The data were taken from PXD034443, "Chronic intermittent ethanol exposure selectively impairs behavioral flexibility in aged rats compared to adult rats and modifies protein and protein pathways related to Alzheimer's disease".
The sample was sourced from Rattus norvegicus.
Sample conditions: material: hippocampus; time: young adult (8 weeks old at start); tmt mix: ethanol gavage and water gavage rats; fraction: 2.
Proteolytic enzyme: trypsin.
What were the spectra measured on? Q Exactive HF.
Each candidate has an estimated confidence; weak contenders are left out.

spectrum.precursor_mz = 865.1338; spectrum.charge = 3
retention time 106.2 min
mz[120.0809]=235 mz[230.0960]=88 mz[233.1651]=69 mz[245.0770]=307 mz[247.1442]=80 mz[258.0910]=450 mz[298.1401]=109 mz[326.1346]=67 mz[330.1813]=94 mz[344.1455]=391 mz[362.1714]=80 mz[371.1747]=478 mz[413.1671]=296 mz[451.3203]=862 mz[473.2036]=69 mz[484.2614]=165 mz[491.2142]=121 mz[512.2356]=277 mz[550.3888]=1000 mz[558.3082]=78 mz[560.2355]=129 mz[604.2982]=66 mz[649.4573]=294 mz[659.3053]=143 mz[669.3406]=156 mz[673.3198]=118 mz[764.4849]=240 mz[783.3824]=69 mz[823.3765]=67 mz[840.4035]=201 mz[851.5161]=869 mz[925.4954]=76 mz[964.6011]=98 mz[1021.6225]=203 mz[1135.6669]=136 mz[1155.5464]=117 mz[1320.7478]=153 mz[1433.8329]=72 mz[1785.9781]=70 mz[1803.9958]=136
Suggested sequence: EDVFLSVPC(+57.02)ILGQNGISDVVK(+304.21) 99%
Modified residues: carbamidomethylation on C9 and a TMTpro tag on K21 | Chemical formula: C109[13C]7H190N26[15N]2O36S | Matched intensity: 80% | Backbone bonds with an ion: 15 of 20 | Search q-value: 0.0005
Matched peaks:
120.0809: immonium F
230.0960: internal-PC(+57.02)-CO
245.0770: b2
247.1442: internal-VF
258.0910: internal-PC(+57.02)
326.1346: b3-H2O
344.1455: b3
362.1714: internal-DVF
371.1747: internal-PC(+57.02)I
451.3203: y1
473.2036: b4-H2O
484.2614: internal-PC(+57.02)IL
491.2142: b4
550.3888: y2
604.2982: b5
649.4573: y3
669.3406: internal-PC(+57.02)ILGQ
673.3198: b6-H2O
764.4849: y4
851.5161: y5
964.6011: y6
1021.6225: y7
1135.6669: y8
1320.7478: y10
1433.8329: y11
1785.9781: y14-H2O
1803.9958: y14